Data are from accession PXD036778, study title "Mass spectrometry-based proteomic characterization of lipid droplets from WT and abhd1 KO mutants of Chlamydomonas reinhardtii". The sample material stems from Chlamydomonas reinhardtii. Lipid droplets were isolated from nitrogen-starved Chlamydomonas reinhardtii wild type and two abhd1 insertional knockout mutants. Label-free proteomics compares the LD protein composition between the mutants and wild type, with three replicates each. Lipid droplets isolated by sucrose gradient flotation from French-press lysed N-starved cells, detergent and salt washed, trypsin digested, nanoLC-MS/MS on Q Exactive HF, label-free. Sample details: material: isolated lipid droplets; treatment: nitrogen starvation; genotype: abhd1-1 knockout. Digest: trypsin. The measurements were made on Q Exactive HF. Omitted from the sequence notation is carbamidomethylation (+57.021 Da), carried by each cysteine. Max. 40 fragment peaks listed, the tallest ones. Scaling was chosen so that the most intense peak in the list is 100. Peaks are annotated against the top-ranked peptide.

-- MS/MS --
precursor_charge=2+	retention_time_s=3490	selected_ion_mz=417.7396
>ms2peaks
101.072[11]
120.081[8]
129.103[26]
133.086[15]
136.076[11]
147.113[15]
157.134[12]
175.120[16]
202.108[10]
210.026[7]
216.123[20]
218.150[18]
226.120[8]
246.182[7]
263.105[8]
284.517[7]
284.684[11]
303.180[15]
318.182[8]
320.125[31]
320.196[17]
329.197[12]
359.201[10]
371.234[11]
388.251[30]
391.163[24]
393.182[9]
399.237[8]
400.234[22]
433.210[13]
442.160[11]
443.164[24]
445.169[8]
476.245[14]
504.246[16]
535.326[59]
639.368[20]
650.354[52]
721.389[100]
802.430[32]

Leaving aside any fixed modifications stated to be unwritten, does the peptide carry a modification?
Nope.

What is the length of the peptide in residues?
It contains 8 residues.

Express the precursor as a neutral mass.
(m/z − 1.00728) × 2 = 833.465 Da.

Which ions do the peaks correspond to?
120.081 [imm. F] | 129.103 [y_1-H2O] | 147.113 [y_1] | 157.134 [a_2] | 218.150 [y_2] | 263.105 [int(DF)] | 318.182 [int(FGL)] | 320.125 [int(DFG)] | 371.234 [y_4-NH3] | 391.163 [int(ADFG)] | 433.210 [int(DFGL)] | 504.246 [b_5] | 535.326 [y_5] | 650.354 [y_6] | 721.389 [y_7]

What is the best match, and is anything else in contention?
IADFGLAK [99%]

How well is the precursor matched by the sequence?
Calculated m/z: 417.7396; error: -0.1 ppm.